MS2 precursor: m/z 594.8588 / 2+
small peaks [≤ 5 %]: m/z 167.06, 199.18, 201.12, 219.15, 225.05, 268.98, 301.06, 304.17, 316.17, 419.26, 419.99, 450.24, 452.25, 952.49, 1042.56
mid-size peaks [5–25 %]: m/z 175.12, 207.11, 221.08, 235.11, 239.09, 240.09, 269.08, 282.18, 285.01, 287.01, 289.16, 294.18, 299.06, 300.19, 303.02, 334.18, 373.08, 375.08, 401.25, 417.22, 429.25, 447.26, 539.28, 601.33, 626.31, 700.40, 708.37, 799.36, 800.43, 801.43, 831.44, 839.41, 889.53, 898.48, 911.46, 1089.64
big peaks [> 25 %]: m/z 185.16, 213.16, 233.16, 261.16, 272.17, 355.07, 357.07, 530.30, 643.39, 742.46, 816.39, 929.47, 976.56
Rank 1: VLSFVLIQNR - 0.99
Modifications: none; Molecular formula: C55H93N15O14; Theoretical neutral mass: 1187.7026 Da; Intensity explained: 46%; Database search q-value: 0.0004; Observed mass: 1187.703 Da
Peak assignments:
y1	175.12
a2	185.16
int. LS	201.12
int. SF-CO	207.11
b2	213.16
int. SF	235.11
b3-H2O	282.18
y2	289.16
b3	300.19
int. SFV-H2O	316.17
int. SFV	334.18
y3	417.22
a4	419.26
b4-H2O	429.25
b4	447.26
y4	530.30
y5	643.39
y6	742.46
y7	889.53
y8	976.56
y9	1089.64

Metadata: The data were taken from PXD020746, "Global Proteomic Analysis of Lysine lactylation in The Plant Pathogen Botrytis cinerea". Conditions of this sample: organism: Botrytis cinerea; strain: B05.10; material: mycelium; genotype: wild type; medium: YEPD; extract: anti-lactyllysine enriched tryptic peptides. The peptides result from digestion with trypsin. MS/MS on Q Exactive HF, fragmentation by HCD.